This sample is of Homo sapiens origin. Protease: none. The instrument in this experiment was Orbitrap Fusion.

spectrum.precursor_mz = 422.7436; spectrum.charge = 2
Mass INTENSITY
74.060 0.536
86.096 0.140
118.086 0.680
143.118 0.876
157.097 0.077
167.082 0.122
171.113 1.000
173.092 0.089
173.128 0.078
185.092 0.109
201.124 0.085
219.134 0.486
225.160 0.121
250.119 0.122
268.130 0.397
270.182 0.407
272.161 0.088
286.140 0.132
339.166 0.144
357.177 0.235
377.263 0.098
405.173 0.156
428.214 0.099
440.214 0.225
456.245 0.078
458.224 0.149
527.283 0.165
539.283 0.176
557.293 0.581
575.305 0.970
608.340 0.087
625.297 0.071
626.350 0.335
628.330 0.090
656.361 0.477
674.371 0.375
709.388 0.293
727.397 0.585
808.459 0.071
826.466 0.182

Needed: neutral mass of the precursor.
843.473 Da, where the mass equals 2 times (m/z − 1.00728).

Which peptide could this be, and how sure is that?
1. AVVPSTATV: 90%

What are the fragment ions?
171.113 b2
575.305 y6
143.118 a2
118.086 y1
727.397 b8
557.293 y6-H2O
74.060 immonium T
219.134 y2
656.361 y7-H2O
270.182 b3
268.130 int(PST-H2O)
674.371 y7
626.350 b7
709.388 b8-H2O
357.177 int(PSTA)
458.224 int(PSTAT)
286.140 int(PST)
167.082 int(PS-H2O)
185.092 int(PS)
173.092 int(TA)
272.161 y3-H2O
608.340 b7-H2O
201.124 y2-H2O
157.097 int(PS-CO)

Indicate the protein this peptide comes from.
Calsyntenin-1 (CLSTN1, O94985), residues 854 to 862.

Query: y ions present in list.
y1, y2, y6 and y7.

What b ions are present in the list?
b2, b3, b7 and b8.